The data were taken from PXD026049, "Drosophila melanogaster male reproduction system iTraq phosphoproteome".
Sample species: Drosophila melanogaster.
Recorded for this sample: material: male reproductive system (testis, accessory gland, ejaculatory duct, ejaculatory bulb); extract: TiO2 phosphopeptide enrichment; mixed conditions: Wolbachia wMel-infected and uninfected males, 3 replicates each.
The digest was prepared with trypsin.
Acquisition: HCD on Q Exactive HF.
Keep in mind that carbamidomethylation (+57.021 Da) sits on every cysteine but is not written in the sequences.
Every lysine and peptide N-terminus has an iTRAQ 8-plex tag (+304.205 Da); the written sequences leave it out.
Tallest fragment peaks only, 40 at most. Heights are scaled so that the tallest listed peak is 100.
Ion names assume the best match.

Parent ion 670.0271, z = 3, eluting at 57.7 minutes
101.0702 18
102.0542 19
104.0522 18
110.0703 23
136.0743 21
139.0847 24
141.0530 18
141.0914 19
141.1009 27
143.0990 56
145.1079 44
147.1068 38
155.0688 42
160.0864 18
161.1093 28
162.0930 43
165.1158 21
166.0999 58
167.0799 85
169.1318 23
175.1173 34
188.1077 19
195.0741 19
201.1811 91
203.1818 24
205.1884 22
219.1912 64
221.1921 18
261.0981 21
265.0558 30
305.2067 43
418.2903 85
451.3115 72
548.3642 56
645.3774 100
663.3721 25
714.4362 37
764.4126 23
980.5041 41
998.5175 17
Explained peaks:
m/z 451.31: y(1)
m/z 548.36: y(2)
m/z 418.29: b(1)
m/z 663.37: b(3)
m/z 764.41: b(4)
m/z 998.52: b(6)
m/z 714.44: y(4)-H3PO4
m/z 980.50: b(6)-H2O
m/z 104.05: imm. M
m/z 305.21: tag ion
First choice: IMNTFSVVPS[+79.9663]PK (confidence 0.99)
Mods: phosphorylation on S10
Elemental formula: C74[13C]14H147N20[15N]2O26PS
Error: -6.5 ppm
Matched intensity: 28%
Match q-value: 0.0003
Protein's organism: Drosophila melanogaster
Order not shown by the fragments: M2-N3, F5-S6, V7-S10